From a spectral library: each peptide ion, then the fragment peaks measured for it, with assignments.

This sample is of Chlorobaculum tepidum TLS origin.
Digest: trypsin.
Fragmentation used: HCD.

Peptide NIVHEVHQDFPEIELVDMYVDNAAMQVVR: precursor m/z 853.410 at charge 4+
m/z 183.1129: 8
m/z 185.1646: 14 = internal IV-CO
m/z 199.1070: 7 = internal PE-CO
m/z 200.1391: 23 = a_2
m/z 201.1235: 11
m/z 204.1350: 10
m/z 213.1590: 10 = internal IV
m/z 215.1387: 8 = internal EI-CO
m/z 227.1023: 19 = internal PE
m/z 228.1339: 23 = b_2
m/z 233.1648: 40
m/z 235.1439: 8
m/z 243.1345: 9 = internal EI
m/z 261.1594: 23
m/z 274.1871: 8 = y_2
m/z 301.1133: 8 = internal DNA
m/z 327.2041: 8 = b_3
m/z 340.1861: 14 = internal PEI
m/z 373.2571: 8 = y_3
m/z 376.1871: 8
m/z 404.2509: 11
m/z 410.1381: 8 = internal DMY
m/z 464.2603: 9 = b_4
m/z 469.2284: 15 = internal PEIE
m/z 501.3121: 8 = y_4
m/z 509.2043: 8 = internal VDMY
m/z 536.7650: 12 = b_9^2+
m/z 610.2951: 31 = b_10^2+
m/z 632.3539: 27 = y_5
m/z 658.8228: 8 = b_11^2+
m/z 692.3726: 12 = b_6
m/z 703.3926: 46 = y_6
m/z 709.3483: 11
m/z 723.3433: 73 = b_12^2+
m/z 765.8802: 8
m/z 766.3853: 9
m/z 774.4284: 23 = y_7
m/z 779.8846: 37 = b_13^2+
m/z 789.3873: 8
m/z 829.4306: 8 = b_7
m/z 830.4099: 8
m/z 835.4051: 9 = b_14-H2O^2+
m/z 835.8997: 11 = b_14-NH3^2+
m/z 844.4073: 100 = b_14^2+
m/z 888.4716: 31 = y_8
m/z 900.9493: 19 = b_15^2+
m/z 901.4509: 26 = b_15^2+ M+1
m/z 919.4890: 8
m/z 950.4833: 13 = b_16^2+
m/z 957.4803: 10
m/z 983.4863: 9 = y_17^2+
m/z 986.4771: 16 = y_9-NH3
m/z 1003.4988: 82 = y_9
m/z 1008.0002: 27 = b_17^2+
m/z 1072.5110: 16 = b_9
m/z 1085.0322: 7
m/z 1085.5396: 16 = y_10-NH3
m/z 1102.5679: 36 = y_10
m/z 1145.8093: 8
m/z 1191.5768: 10
m/z 1197.3523: 7
m/z 1219.5856: 46 = b_10
m/z 1265.6356: 22 = y_11
m/z 1417.6841: 8
How sure: 0.90

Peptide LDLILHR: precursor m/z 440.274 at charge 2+
m/z 181.0967: 10
m/z 183.1126: 22
m/z 183.1487: 3
m/z 185.1279: 5
m/z 187.1077: 4
m/z 199.1803: 20 = internal LI-CO
m/z 201.1139: 4
m/z 201.1231: 56 = a_2
m/z 213.0866: 9
m/z 223.1548: 3 = internal LH-CO
m/z 226.1555: 4
m/z 227.1751: 11 = internal LI
m/z 228.1340: 9
m/z 229.1180: 44 = b_2
m/z 238.1181: 7
m/z 240.1341: 5
m/z 244.1652: 5
m/z 249.1604: 4
m/z 251.1500: 8 = internal LH
m/z 252.1453: 6
m/z 254.1504: 5
m/z 256.1289: 11
m/z 260.1968: 7
m/z 269.6767: 4 = y_4^2+
m/z 270.1917: 6
m/z 282.1823: 3
m/z 295.1516: 13 = y_2-NH3
m/z 296.1969: 9
m/z 306.1450: 7
m/z 306.1814: 10
m/z 308.0007: 5
m/z 309.1555: 6
m/z 312.1776: 27 = y_2
m/z 323.1718: 6
m/z 324.1892: 4 = b_3-H2O
m/z 341.1455: 5
m/z 341.1816: 9
m/z 341.2195: 4
m/z 342.2021: 26 = b_3
m/z 351.2017: 5
m/z 383.7322: 4 = y_6^2+
m/z 394.2419: 3
m/z 408.2350: 13 = y_3-NH3
m/z 425.2619: 100 = y_3
m/z 425.2946: 5
m/z 427.2914: 3
m/z 497.3205: 6
m/z 498.3239: 8
m/z 538.3461: 71 = y_4
m/z 538.3910: 6
m/z 598.3646: 4
m/z 599.3707: 15
m/z 609.3421: 6
m/z 623.2750: 10
m/z 626.3664: 5
m/z 627.3652: 15
m/z 634.4031: 4 = y_5-NH3
m/z 651.4305: 63 = y_5
m/z 671.0242: 4
m/z 717.3783: 5
m/z 749.4341: 4 = y_6-NH3
m/z 765.4329: 5
m/z 766.4559: 74 = y_6
m/z 807.4542: 14
How sure: 0.98